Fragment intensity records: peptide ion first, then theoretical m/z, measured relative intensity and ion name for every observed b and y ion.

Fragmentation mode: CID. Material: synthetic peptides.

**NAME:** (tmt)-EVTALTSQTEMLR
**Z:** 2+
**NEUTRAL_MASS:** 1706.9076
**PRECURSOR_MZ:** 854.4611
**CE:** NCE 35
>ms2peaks
x = 1533.803 | RelativeIntensity = 153 | id = b12
x = 1420.719 | RelativeIntensity = 153 | id = b11
x = 1349.709 | RelativeIntensity = 658 | id = y12
x = 1289.679 | RelativeIntensity = 223 | id = b10
x = 1250.641 | RelativeIntensity = 928 | id = y11
x = 1160.636 | RelativeIntensity = 129 | id = b9
x = 1149.593 | RelativeIntensity = 423 | id = y10
x = 1078.556 | RelativeIntensity = 588 | id = y9
x = 1059.588 | RelativeIntensity = 153 | id = b8
x = 965.472 | RelativeIntensity = 881 | id = y8
x = 931.530 | RelativeIntensity = 129 | id = b7
x = 864.424 | RelativeIntensity = 294 | id = y7
x = 844.498 | RelativeIntensity = 306 | id = b6
x = 777.392 | RelativeIntensity = 282 | id = y6
x = 743.450 | RelativeIntensity = 999 | id = b5
x = 675.358 | RelativeIntensity = 188 | id = y12++
x = 649.334 | RelativeIntensity = 118 | id = y5
x = 630.366 | RelativeIntensity = 952 | id = b4
x = 625.824 | RelativeIntensity = 12 | id = y11++
x = 559.329 | RelativeIntensity = 729 | id = b3
x = 548.286 | RelativeIntensity = 129 | id = y4
x = 539.782 | RelativeIntensity = 24 | id = y9++
x = 483.240 | RelativeIntensity = 47 | id = y8++
x = 458.281 | RelativeIntensity = 717 | id = b2
x = 419.243 | RelativeIntensity = 294 | id = y3
x = 359.213 | RelativeIntensity = 999 | id = b1
x = 288.203 | RelativeIntensity = 24 | id = y2
$$$$

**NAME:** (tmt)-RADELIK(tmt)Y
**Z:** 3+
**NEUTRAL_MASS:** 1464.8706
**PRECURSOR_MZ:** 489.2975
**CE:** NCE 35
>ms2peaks
x = 927.546 | RelativeIntensity = 10 | id = b6
x = 894.550 | RelativeIntensity = 220 | id = y5
x = 814.462 | RelativeIntensity = 40 | id = b5
x = 765.507 | RelativeIntensity = 80 | id = y4
x = 701.378 | RelativeIntensity = 10 | id = b4
x = 652.423 | RelativeIntensity = 110 | id = y3
x = 642.906 | RelativeIntensity = 70 | id = b7++
x = 572.335 | RelativeIntensity = 20 | id = b3
x = 540.811 | RelativeIntensity = 80 | id = y7++
x = 539.339 | RelativeIntensity = 310 | id = y2
x = 464.277 | RelativeIntensity = 210 | id = b6++
x = 457.308 | RelativeIntensity = 50 | id = b2
x = 407.735 | RelativeIntensity = 240 | id = b5++
x = 386.271 | RelativeIntensity = 50 | id = b1
x = 383.257 | RelativeIntensity = 30 | id = y4++
x = 351.193 | RelativeIntensity = 270 | id = b4++
x = 286.671 | RelativeIntensity = 999 | id = b3++
x = 229.158 | RelativeIntensity = 20 | id = b2++
x = 193.639 | RelativeIntensity = 50 | id = b1++
x = 182.081 | RelativeIntensity = 30 | id = y1
$$$$

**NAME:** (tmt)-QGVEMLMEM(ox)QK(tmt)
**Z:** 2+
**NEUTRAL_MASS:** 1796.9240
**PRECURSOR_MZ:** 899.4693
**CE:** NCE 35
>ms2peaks
x = 1440.710 | RelativeIntensity = 407 | id = y10
x = 1422.663 | RelativeIntensity = 185 | id = b10
x = 1383.688 | RelativeIntensity = 74 | id = y9
x = 1294.604 | RelativeIntensity = 111 | id = b9
x = 1284.620 | RelativeIntensity = 426 | id = y8
x = 1155.577 | RelativeIntensity = 481 | id = y7
x = 1147.569 | RelativeIntensity = 943 | id = b8
x = 1024.537 | RelativeIntensity = 314 | id = y6
x = 1018.526 | RelativeIntensity = 629 | id = b7
x = 911.453 | RelativeIntensity = 259 | id = y5
x = 887.486 | RelativeIntensity = 574 | id = b6
x = 780.412 | RelativeIntensity = 370 | id = y4
x = 774.402 | RelativeIntensity = 740 | id = b5
x = 651.370 | RelativeIntensity = 333 | id = y3
x = 643.361 | RelativeIntensity = 999 | id = b4
x = 642.814 | RelativeIntensity = 37 | id = y8++
x = 514.319 | RelativeIntensity = 629 | id = b3
x = 504.334 | RelativeIntensity = 278 | id = y2
x = 415.250 | RelativeIntensity = 314 | id = b2
x = 376.276 | RelativeIntensity = 426 | id = y1
x = 358.229 | RelativeIntensity = 407 | id = b1
$$$$

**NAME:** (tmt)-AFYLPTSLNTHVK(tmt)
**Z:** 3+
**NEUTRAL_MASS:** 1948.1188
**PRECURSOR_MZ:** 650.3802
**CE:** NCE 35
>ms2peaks
x = 1338.794 | RelativeIntensity = 80 | id = y10
x = 1337.730 | RelativeIntensity = 100 | id = b10
x = 1236.683 | RelativeIntensity = 90 | id = b9
x = 1225.710 | RelativeIntensity = 40 | id = y9
x = 1128.657 | RelativeIntensity = 10 | id = y8
x = 1122.640 | RelativeIntensity = 90 | id = b8
x = 1027.610 | RelativeIntensity = 20 | id = y7
x = 1009.556 | RelativeIntensity = 120 | id = b7
x = 940.578 | RelativeIntensity = 30 | id = y6
x = 922.524 | RelativeIntensity = 100 | id = b6
x = 827.494 | RelativeIntensity = 220 | id = y5
x = 824.967 | RelativeIntensity = 60 | id = y12++
x = 821.476 | RelativeIntensity = 10 | id = b5
x = 787.432 | RelativeIntensity = 380 | id = b12++
x = 751.432 | RelativeIntensity = 30 | id = y11++
x = 737.898 | RelativeIntensity = 390 | id = b11++
x = 724.423 | RelativeIntensity = 999 | id = b4
x = 713.451 | RelativeIntensity = 210 | id = y4
x = 669.901 | RelativeIntensity = 160 | id = y10++
x = 613.359 | RelativeIntensity = 330 | id = y9++
x = 612.403 | RelativeIntensity = 519 | id = y3
x = 611.339 | RelativeIntensity = 220 | id = b3
x = 564.832 | RelativeIntensity = 30 | id = y8++
x = 514.309 | RelativeIntensity = 60 | id = y7++
x = 475.344 | RelativeIntensity = 769 | id = y2
x = 470.793 | RelativeIntensity = 40 | id = y6++
x = 448.276 | RelativeIntensity = 60 | id = b2
x = 414.250 | RelativeIntensity = 60 | id = y5++
x = 376.276 | RelativeIntensity = 759 | id = y1
x = 357.229 | RelativeIntensity = 90 | id = y4++
x = 306.705 | RelativeIntensity = 220 | id = y3++
x = 301.207 | RelativeIntensity = 50 | id = b1
$$$$

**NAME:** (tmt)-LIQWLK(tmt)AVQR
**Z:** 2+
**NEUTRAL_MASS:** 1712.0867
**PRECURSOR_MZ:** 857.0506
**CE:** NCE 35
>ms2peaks
x = 1538.982 | RelativeIntensity = 454 | id = b9
x = 1410.924 | RelativeIntensity = 227 | id = b8
x = 1370.847 | RelativeIntensity = 795 | id = y9
x = 1311.855 | RelativeIntensity = 227 | id = b7
x = 1257.763 | RelativeIntensity = 954 | id = y8
x = 1240.818 | RelativeIntensity = 590 | id = b6
x = 1129.704 | RelativeIntensity = 885 | id = y7
x = 943.625 | RelativeIntensity = 636 | id = y6
x = 883.560 | RelativeIntensity = 363 | id = b5
x = 830.541 | RelativeIntensity = 636 | id = y5
x = 770.476 | RelativeIntensity = 999 | id = b4
x = 769.995 | RelativeIntensity = 726 | id = b9++
x = 705.966 | RelativeIntensity = 431 | id = b8++
x = 685.927 | RelativeIntensity = 409 | id = y9++
x = 656.431 | RelativeIntensity = 568 | id = b7++
x = 629.385 | RelativeIntensity = 159 | id = y8++
x = 620.913 | RelativeIntensity = 568 | id = b6++
x = 584.397 | RelativeIntensity = 749 | id = b3
x = 565.356 | RelativeIntensity = 91 | id = y7++
x = 473.283 | RelativeIntensity = 363 | id = y4
x = 472.316 | RelativeIntensity = 45 | id = y6++
x = 456.338 | RelativeIntensity = 681 | id = b2
x = 402.246 | RelativeIntensity = 91 | id = y3
x = 343.254 | RelativeIntensity = 749 | id = b1
x = 303.178 | RelativeIntensity = 68 | id = y2
$$$$

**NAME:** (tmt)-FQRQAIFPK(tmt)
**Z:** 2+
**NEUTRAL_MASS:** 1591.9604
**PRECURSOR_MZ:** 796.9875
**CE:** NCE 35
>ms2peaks
x = 1217.699 | RelativeIntensity = 40 | id = b8
x = 1216.736 | RelativeIntensity = 60 | id = y8
x = 1120.646 | RelativeIntensity = 869 | id = b7
x = 1088.678 | RelativeIntensity = 20 | id = y7
x = 973.578 | RelativeIntensity = 370 | id = b6
x = 932.577 | RelativeIntensity = 80 | id = y6
x = 860.494 | RelativeIntensity = 70 | id = b5
x = 804.518 | RelativeIntensity = 50 | id = y5
x = 789.457 | RelativeIntensity = 360 | id = b4
x = 733.481 | RelativeIntensity = 50 | id = y4
x = 661.398 | RelativeIntensity = 120 | id = b3
x = 620.397 | RelativeIntensity = 330 | id = y3
x = 609.353 | RelativeIntensity = 100 | id = b8++
x = 608.872 | RelativeIntensity = 20 | id = y8++
x = 560.827 | RelativeIntensity = 80 | id = b7++
x = 544.843 | RelativeIntensity = 30 | id = y7++
x = 505.297 | RelativeIntensity = 30 | id = b2
x = 487.293 | RelativeIntensity = 100 | id = b6++
x = 473.328 | RelativeIntensity = 999 | id = y2
x = 430.751 | RelativeIntensity = 20 | id = b5++
x = 377.239 | RelativeIntensity = 40 | id = b1
x = 376.276 | RelativeIntensity = 200 | id = y1
$$$$

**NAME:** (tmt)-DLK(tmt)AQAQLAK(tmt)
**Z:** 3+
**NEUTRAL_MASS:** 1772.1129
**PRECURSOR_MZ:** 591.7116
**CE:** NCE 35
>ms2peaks
x = 1397.852 | RelativeIntensity = 10 | id = b9
x = 1213.730 | RelativeIntensity = 10 | id = b7
x = 1085.672 | RelativeIntensity = 40 | id = b6
x = 1014.635 | RelativeIntensity = 40 | id = b5
x = 958.588 | RelativeIntensity = 70 | id = y7
x = 887.551 | RelativeIntensity = 80 | id = y6
x = 886.576 | RelativeIntensity = 20 | id = b4
x = 815.539 | RelativeIntensity = 30 | id = b3
x = 759.493 | RelativeIntensity = 240 | id = y5
x = 714.969 | RelativeIntensity = 549 | id = y9++
x = 699.429 | RelativeIntensity = 270 | id = b9++
x = 688.456 | RelativeIntensity = 240 | id = y4
x = 663.911 | RelativeIntensity = 599 | id = b8++
x = 658.427 | RelativeIntensity = 150 | id = y8++
x = 607.369 | RelativeIntensity = 999 | id = b7++
x = 560.397 | RelativeIntensity = 350 | id = y3
x = 543.340 | RelativeIntensity = 569 | id = b6++
x = 507.821 | RelativeIntensity = 809 | id = b5++
x = 458.281 | RelativeIntensity = 60 | id = b2
x = 447.313 | RelativeIntensity = 500 | id = y2
x = 443.792 | RelativeIntensity = 220 | id = b4++
x = 408.273 | RelativeIntensity = 140 | id = b3++
x = 376.276 | RelativeIntensity = 220 | id = y1
x = 345.197 | RelativeIntensity = 190 | id = b1
$$$$